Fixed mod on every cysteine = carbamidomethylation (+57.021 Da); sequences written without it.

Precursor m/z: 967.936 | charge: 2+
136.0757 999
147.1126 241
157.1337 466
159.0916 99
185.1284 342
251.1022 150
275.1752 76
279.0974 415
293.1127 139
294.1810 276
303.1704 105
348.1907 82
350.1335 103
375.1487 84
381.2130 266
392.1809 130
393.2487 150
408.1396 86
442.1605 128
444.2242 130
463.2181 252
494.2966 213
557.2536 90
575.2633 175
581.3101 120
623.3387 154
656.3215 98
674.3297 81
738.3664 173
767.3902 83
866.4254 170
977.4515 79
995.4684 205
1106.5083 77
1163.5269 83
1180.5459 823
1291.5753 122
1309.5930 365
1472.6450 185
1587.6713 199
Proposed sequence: ALYDYEGQEQDELSFK (99%)
Formula: C86H123N19O32
Bonds covered: 13 of 15
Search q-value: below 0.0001
Species: Dicentrarchus labrax
Annotation: 147.1126: y1, 294.1810: y2, 381.2130: y3, 494.2966: y4, 623.3387: y5, 738.3664: y6, 866.4254: y7, 995.4684: y8, 1180.5459: y10, 1309.5930: y11, 1472.6450: y12, 1587.6713: y13, 185.1284: b2, 348.1907: b3, 463.2181: b4, 977.4515: y8-H2O, 1106.5083: y9-NH3, 1163.5269: y10-NH3, 1291.5753: y11-H2O, 157.1337: a2, 251.1022: int. YD-CO, 279.0974: int. YD, 293.1127: int. YE, 350.1335: int. YEG, 392.1809: int. LYD, 408.1396: int. DYE, 442.1605: int. YDY, 136.0757: imm. Y

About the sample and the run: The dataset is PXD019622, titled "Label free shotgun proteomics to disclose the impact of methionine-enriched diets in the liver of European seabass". organism=Dicentrarchus labrax. Sample details: material: liver; time: 85 days of feeding. Proteins were subjected to digestion with trypsin. Data were collected on Q Exactive.